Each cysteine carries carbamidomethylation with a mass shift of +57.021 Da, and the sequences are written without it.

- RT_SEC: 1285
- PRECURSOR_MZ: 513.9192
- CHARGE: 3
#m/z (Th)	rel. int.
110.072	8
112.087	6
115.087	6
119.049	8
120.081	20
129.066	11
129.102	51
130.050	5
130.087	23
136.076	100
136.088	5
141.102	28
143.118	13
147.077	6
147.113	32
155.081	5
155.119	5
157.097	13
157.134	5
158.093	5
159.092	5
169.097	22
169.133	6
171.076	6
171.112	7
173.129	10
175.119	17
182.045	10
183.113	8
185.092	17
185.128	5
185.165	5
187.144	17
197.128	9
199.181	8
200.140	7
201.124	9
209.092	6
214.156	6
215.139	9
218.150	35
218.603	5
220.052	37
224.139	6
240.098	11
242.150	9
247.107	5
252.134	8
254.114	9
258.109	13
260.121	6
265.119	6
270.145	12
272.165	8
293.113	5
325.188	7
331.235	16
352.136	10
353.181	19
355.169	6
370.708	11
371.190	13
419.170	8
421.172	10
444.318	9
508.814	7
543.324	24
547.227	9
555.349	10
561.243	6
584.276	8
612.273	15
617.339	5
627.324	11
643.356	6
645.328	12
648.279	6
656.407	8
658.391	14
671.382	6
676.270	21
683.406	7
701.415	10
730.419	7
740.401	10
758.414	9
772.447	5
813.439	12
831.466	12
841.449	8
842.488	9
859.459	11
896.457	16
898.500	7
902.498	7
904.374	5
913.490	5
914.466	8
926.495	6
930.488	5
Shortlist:
#1 DM[+15.9949]RQEYEQLIAK (almost certain)
Precursor error: -2.7 ppm
Explained intensity: 38%
Protein match: Keratin, type I cytoskeletal 9 (KRT9, P35527)
Protein positions: 325-336
Observed mass: 1538.736 Da
Cleavage: one end was not made by the enzyme
Stretches of unproven order: D1-R3, E7-Q8
Identified fragments: imm(R-NH3) at 112.087; y1-H2O at 129.102; y1-NH3 at 130.087; imm(Y) at 136.076; y1 at 147.113; y2-H2O at 200.140; y2-NH3 at 201.124; y2 at 218.150; y3 at 331.235; int EQL-H2O at 353.181; b3-CH4SO at 355.169; int EQL at 371.190; b3 at 419.170; int QEY at 421.172; y4 at 444.318; b4 at 547.227; y5-NH3 at 555.349; int M[+15.9949]RQE at 561.243; b5-CH4SO at 612.273; a5 at 648.279; b5 at 676.270; y6-H2O at 683.406; y6 at 701.415; b7-CH4SO at 904.374

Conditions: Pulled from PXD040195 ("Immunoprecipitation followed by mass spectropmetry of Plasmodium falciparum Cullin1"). Sample from Plasmodium falciparum 3D7. Sample details: material: parasite lysate (asexual erythrocytic stages); genotype: PfCullin-1 GFP knock-in; treatment: GFP-Trap immunoprecipitation; time: asynchronous culture; medium: RPMI 1640-albumax with human erythrocytes; extract: GFP-Trap eluate, in-gel tryptic digest. Digestion enzyme: trypsin. Fragmentation by HCD; spectra measured on Q Exactive HF.